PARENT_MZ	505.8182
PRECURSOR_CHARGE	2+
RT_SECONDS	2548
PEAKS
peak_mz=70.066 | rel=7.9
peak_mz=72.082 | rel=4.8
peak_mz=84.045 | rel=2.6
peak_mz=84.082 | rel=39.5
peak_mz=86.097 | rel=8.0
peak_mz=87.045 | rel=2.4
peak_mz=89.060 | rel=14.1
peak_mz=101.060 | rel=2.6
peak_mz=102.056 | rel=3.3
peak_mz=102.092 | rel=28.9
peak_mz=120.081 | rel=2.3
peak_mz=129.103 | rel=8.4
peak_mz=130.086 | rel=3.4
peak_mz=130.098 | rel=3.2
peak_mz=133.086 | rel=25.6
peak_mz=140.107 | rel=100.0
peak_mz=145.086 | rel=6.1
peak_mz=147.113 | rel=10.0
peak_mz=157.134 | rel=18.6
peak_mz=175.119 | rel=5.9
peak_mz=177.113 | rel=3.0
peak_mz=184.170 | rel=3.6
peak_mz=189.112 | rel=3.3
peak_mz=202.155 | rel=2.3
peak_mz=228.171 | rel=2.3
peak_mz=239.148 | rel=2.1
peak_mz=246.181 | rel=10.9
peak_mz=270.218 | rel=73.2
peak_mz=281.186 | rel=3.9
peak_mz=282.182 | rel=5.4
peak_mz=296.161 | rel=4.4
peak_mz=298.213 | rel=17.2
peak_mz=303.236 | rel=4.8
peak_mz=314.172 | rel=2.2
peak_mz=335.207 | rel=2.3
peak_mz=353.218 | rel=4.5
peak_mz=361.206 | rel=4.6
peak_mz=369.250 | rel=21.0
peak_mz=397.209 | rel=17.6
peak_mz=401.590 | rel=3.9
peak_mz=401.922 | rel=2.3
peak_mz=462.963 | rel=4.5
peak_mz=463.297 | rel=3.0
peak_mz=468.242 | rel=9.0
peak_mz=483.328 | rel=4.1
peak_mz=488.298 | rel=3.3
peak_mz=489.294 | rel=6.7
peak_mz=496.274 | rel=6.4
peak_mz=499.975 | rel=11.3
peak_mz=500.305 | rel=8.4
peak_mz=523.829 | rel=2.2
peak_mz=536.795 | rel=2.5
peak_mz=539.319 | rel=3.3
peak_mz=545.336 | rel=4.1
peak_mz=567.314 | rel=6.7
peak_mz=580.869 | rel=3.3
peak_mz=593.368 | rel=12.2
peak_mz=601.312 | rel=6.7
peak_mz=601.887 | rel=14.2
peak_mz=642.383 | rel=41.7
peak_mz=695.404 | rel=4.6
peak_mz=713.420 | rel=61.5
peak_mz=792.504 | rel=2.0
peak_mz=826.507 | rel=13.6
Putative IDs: {"K[+56.0262]LAPK[+56.0262]DVK": "good, 90%"}
Precursor mass error: +4.6 ppm
Backbone bonds with an ion: 7 of 7
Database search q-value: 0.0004
From protein: Alpha-centractin (ACTR1A, P61163)
Protein positions: 320-327
Peak annotations:
ion	m/z
y1	147.113
y2	246.181
y3	361.206
y4	545.336
y5	642.383
y6	713.420
y7	826.507
b2	298.213
b3	369.250
y1-H2O	129.103
y1-NH3	130.086
y2-H2O	228.171
y6-H2O	695.404
b2-NH3	281.186
a1	157.134
a2	270.218
PK[+56.0262] internal	282.182
APK[+56.0262] internal	353.218
PK[+56.0262]D internal	397.209
APK[+56.0262]D internal	468.242
PK[+56.0262]DV internal	496.274
imm P	70.066
imm V	72.082
imm K-NH3	84.082
imm L/I	86.097

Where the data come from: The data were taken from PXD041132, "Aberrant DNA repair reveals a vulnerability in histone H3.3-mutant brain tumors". The sample derives from Homo sapiens. Conditions of this sample: strain: U2OS; material: cells (histone gel bands from total extract). enzyme=trypsin. Fragmentation was carried out by HCD, with Q Exactive HF as the instrument.